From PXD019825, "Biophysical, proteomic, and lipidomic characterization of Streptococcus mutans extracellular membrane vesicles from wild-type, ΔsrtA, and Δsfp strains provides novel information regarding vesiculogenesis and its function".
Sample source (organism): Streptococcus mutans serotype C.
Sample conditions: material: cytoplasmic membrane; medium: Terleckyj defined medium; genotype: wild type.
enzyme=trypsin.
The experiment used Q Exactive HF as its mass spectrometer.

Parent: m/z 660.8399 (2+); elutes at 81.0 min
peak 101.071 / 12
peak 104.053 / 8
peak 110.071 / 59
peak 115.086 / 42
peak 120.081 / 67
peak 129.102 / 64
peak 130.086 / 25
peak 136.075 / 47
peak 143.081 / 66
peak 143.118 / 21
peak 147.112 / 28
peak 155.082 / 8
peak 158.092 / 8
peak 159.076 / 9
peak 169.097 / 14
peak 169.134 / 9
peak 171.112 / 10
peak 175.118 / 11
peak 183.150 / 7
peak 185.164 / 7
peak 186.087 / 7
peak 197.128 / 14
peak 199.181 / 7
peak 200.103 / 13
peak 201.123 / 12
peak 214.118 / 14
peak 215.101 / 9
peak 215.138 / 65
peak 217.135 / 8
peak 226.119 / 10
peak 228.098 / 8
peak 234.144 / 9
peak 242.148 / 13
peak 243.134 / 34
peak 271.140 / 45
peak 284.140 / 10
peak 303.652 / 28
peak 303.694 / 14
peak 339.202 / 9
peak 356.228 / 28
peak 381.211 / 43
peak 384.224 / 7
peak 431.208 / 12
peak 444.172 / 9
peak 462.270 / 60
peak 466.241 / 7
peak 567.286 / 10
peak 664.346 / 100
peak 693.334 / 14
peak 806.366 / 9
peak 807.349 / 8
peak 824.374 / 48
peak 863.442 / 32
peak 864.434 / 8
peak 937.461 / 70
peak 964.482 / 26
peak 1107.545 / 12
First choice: AAAGIIC(+57.02)PWFSK [99%]
Molecular formula: C62H93N15O15S; Calculated monoisotopic mass: 1319.6696 Da; Protein match: FAD-binding oxidoreductase (IGS65_001360, A0AAX1K337); Location: 41-52; Neutral mass: 1319.665 Da
Identified fragments:
mz,ion
115.086,a2
120.081,Imm-F
129.102,y1-H2O
130.086,y1-NH3
143.081,b2
143.118,internal GI-CO
147.112,y1
171.112,internal GI
200.103,internal AAG
214.118,b3
234.144,y2
242.148,internal AGI
271.140,b4
284.140,internal PW
356.228,a5
381.211,y3
384.224,b5
431.208,internal PWF
444.172,internal C(+57.02)PW
567.286,y4
664.346,y5
806.366,y6-H2O
807.349,y6-NH3
824.374,y6
937.461,y7